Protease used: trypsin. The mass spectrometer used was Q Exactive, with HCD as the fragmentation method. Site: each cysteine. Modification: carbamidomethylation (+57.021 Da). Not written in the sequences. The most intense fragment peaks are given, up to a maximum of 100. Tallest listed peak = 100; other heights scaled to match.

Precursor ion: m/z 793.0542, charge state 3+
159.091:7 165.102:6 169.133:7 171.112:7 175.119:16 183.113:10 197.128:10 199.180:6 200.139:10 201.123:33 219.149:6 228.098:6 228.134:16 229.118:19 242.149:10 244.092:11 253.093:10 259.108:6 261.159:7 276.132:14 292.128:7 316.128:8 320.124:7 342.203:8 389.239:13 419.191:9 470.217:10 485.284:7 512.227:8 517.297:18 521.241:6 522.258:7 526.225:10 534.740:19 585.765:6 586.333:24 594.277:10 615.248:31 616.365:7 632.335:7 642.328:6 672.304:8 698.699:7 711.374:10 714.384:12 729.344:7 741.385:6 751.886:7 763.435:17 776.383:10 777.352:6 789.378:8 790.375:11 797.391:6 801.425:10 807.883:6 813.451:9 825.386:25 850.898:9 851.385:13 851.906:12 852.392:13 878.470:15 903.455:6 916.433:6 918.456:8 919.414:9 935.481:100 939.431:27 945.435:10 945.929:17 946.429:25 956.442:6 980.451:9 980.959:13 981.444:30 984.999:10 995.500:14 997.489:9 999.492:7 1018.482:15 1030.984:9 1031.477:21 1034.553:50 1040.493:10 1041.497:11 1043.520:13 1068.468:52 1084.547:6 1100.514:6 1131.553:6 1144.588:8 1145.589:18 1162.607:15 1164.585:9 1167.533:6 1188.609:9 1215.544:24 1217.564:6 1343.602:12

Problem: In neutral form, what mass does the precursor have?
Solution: A neutral mass of 2376.141 Da follows from (m/z − 1.00728) × 3.

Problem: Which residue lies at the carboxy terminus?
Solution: That is lysine (K).

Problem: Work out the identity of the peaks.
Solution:
- 292.128: b2
- 320.124: internal GDF
- 389.239: y3
- 419.191: internal VGDF
- 470.217: b8^2+
- 517.297: y4
- 526.225: b9-NH3^2+
- 534.740: b9^2+
- 615.248: b5
- 616.365: y5
- 672.304: b11^2+
- 763.435: y6
- 797.391: a7
- 825.386: b7
- 878.470: y7
- 918.456: y8-NH3
- 935.481: y8
- 939.431: b8
- 999.492: y17-NH3^2+
- 1034.553: y9
- 1043.520: y18^2+
- 1068.468: b9
- 1144.588: y10-H2O
- 1145.589: y10-NH3
- 1162.607: y10
- 1215.544: b10
- 1343.602: b11

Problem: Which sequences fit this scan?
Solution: YQAHDPLNQ(deam)FQVGDFVQLEK
Certainty: firm

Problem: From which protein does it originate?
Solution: Small ribosomal subunit protein uS17c (LOC104227633, A0A1U7WLQ4, Nicotiana sylvestris), residues 97 to 116 (not unique: other genes encoding it, 1).

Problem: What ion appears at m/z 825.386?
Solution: It is b7 at m/z 825.386: the first 7 residues (YQAHDPL), charge 1+.

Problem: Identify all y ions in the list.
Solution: y3, y4, y5, y6, y7, y8, y9, y10 and y18.

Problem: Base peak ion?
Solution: Ion y8 is the peak at m/z 935.481: the last 8 residues (GDFVQLEK), charge 1+.